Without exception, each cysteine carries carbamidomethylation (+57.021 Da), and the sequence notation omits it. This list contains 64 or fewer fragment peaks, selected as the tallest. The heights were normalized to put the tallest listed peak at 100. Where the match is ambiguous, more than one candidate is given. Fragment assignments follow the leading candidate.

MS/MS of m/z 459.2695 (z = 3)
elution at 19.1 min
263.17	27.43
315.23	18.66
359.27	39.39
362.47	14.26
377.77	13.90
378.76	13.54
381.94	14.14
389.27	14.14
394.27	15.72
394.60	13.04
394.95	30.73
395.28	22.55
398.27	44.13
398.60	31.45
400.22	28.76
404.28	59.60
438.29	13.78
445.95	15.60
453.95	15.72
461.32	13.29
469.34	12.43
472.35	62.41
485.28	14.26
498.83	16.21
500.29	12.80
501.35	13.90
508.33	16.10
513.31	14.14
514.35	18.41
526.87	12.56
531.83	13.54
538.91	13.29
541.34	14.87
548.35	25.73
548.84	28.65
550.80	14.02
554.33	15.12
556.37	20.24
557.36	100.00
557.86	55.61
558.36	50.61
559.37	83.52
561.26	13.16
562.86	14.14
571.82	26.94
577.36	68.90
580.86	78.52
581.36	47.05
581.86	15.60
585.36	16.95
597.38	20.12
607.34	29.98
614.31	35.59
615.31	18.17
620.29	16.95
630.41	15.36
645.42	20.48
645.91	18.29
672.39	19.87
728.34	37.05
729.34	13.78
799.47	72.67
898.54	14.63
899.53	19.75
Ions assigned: 263.17 [y2], 315.23 [b3], 400.22 [b7^2], 404.28 [b11^3], 541.34 [b5-NH3], 557.36 [b10^2], 577.36 [y5], 580.86 [y10^2], 799.47 [b7]
Proposed peptide: SKVKDQLKVSPF
Match confidence: strong, 85%
Modified residues: none
Precursor error: -0.3 ppm
Bonds covered: 5 of 11
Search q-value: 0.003
Protein: Interphotoreceptor matrix proteoglycan 2 (IMPG2, Q9BZV3)
Residues: 574-585
Species: Homo sapiens

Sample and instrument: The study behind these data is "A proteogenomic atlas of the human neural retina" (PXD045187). Biological source: Homo sapiens. The sample: material: neural retina; clinical group: healthy (no visual impairment). Protease: chymotrypsin. The measurements were made on timsTOF Pro 2. The fragment scans are low resolution (about ±0.5 m/z).